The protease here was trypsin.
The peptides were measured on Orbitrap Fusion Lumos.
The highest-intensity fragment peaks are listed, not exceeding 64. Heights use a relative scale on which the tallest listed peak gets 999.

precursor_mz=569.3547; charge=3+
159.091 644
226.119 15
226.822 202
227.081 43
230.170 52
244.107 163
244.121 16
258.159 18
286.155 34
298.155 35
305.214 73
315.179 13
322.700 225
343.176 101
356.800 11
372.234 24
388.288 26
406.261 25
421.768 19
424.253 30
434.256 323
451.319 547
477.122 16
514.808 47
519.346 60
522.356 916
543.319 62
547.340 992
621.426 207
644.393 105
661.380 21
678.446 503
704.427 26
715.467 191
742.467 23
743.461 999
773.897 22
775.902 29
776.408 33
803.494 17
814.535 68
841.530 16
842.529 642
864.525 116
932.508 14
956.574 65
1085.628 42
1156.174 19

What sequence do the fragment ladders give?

The precursor at m/z 569.3547, charge 3+, has a neutral mass of 1705.042 Da.

Reading from the C-terminal end, the y series starts at water plus a proton (19.018):
y1 451.319: +432.301 = K(+304.21)
y2 522.356: +71.037 = A
y3 621.426: +99.070 = V
y4 678.446: +57.020 = G
y5 864.525: +186.079 = W
The whole peptide (MH+) lies 841.52 above the last y ion, matching residues left unassigned

b series, reading in from the N-terminus, initial value a proton (1.007):
b1 434.256: +433.249 = E with the terminal +304.21
b2 547.340: +113.084 = L/I
b3 644.393: +97.053 = P
b4 743.461: +99.068 = V
b5 842.529: +99.068 = V
b7 1085.628: +243.099 = a gap that fits D + Q, or E + N, or G + W (order open)
Between the last b ion and the whole peptide (MH+ - H2O): 602.41 = residues left unassigned

The peptide matched here is [+304.2071]-ELPVVWGVAK[+304.2071]; its mass is calculated as 1705.042 Da. The ladders do not distinguish L from I.

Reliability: firm
Peaks accounted for:
- 451.319: y1
- 522.356: y2
- 621.426: y3
- 678.446: y4
- 864.525: y5
- 434.256: b1
- 547.340: b2
- 644.393: b3
- 743.461: b4
- 842.529: b5
- 1085.628: b7
- 424.253: y5-NH3^2
- 406.261: a1
- 519.346: a2
- 715.467: a4
- 814.535: a5
- 244.107: int WG
- 258.159: int VW-CO
- 286.155: int VW
- 343.176: int VWG
- 159.091: W immonium
- 305.214: intact tag